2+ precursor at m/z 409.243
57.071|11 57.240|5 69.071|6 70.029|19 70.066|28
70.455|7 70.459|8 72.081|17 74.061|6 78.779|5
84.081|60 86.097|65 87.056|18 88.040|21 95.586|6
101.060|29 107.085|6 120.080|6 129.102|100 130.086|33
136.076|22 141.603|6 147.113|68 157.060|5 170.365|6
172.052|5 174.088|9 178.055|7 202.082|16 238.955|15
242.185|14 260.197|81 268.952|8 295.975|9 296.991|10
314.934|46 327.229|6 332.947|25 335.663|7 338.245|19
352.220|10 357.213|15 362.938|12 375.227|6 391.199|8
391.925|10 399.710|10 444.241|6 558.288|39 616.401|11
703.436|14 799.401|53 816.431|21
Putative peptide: NSLKDIK (0.65); else NSKIDIK (0.20); else NSIKDIK (0.05)
Observed mass: 816.471 Da
What each peak is under the best match:
Imm-K-NH3 84.081
Imm-L/I 86.097
a1 87.056
Imm-D 88.040
y1-H2O 129.102
y1-NH3 130.086
y1 147.113
a2 174.088
b2 202.082
y2-H2O 242.185
y2 260.197
y6(2+) 352.220
y3-H2O 357.213
y3 375.227
SLKD internal 444.241
b5 558.288
y5 616.401
y6 703.436

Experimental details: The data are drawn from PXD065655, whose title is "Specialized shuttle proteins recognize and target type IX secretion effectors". Sample from Flavobacterium johnsoniae. The study asks which PorP/SprF-like shuttle proteins recognize Type B C-terminal domains (CTDs) of type IX secretion substrates in Flavobacterium johnsoniae. Strains producing sfGFP fused to various CTDs, or periplasmic sfGFP as a control, were cross-linked and anti-GFP pull-downs were analysed by label-free quantitative proteomics, with three biological replicates each injected three times. Cells cross-linked with DSSO, lysed in DDM, anti-GFP agarose pull-down, short SDS-PAGE stacking, in-gel trypsin digest; nanoLC C18 50 cm, Q Exactive Plus, data-dependent top-10 HCD, label-free quantification. Sample conditions: strain: CJ1827 (streptomycin-resistant derivative of ATCC 17061); material: cell lysate; medium: Casitone Yeast Extract (CYE); extract: anti-GFP co-immunoprecipitation after DSSO cross-linking. Cleaved with trypsin. Tandem mass spectra were obtained on Q Exactive Plus. The software merged each recognised isotope cluster into one peak at charge 1.